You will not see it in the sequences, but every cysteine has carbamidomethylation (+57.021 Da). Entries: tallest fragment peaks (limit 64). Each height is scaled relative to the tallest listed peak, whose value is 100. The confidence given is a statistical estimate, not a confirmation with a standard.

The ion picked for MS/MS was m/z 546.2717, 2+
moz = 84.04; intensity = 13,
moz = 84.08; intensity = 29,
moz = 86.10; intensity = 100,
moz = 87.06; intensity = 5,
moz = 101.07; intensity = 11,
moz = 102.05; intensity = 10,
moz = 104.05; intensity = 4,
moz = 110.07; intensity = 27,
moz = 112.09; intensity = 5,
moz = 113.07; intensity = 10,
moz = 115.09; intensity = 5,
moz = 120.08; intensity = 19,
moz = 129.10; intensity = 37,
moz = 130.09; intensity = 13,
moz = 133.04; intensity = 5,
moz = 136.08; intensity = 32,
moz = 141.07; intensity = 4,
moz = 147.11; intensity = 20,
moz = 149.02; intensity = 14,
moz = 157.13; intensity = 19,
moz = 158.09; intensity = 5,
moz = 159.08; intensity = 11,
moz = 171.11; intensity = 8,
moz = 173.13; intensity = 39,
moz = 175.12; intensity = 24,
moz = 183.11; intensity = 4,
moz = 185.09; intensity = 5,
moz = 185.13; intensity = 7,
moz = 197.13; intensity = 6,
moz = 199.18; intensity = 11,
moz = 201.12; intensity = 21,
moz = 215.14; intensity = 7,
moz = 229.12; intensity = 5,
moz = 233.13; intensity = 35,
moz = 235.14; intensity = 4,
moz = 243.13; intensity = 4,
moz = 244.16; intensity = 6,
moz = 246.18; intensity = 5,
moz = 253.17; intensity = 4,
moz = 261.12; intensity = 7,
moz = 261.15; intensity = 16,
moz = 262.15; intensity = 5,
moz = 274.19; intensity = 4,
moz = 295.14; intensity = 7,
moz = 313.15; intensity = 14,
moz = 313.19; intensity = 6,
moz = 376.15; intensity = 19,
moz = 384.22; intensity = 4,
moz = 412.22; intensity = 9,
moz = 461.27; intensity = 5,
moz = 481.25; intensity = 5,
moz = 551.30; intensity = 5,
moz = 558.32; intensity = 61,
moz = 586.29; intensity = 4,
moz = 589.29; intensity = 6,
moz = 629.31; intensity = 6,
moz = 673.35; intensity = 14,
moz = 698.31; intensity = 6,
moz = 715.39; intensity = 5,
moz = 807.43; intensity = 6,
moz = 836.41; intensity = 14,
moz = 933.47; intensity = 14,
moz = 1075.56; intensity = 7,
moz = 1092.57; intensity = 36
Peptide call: GTPYDPSQVK - very high
PTMs: none
Explained intensity: 38%
Source protein: Nuclear movement protein related (A0A3Q0KLF0)
Precursor neutral mass: 1090.529 Da
Order taken from the database: G1-T2, S7-Q8
Peak annotations: y5 558.32 | y1-H2O 129.10 | imm(Y) 136.08 | imm(K-NH3) 84.08 | y1 147.11 | internal-PYD 376.15 | y8 933.47 | y6 673.35 | internal-PSQ 313.15 | y7 836.41 | y1-NH3 130.09 | imm(Q-NH3) 84.04 | imm(Q) 101.07 | b2 159.08 | internal-PSQV 412.22 | internal-PSQ-H2O 295.14 | y4 461.27 | y2 246.18 | b2-H2O 141.07

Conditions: In terms of species, the sample is from Schistosoma mansoni. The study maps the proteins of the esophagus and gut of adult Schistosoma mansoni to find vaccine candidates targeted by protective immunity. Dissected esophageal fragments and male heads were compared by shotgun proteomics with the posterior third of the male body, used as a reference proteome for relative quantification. Recorded for this sample: material: male posterior third (back end); time: adult, 45 days after mouse infection; sex: male. The sample was digested using trypsin.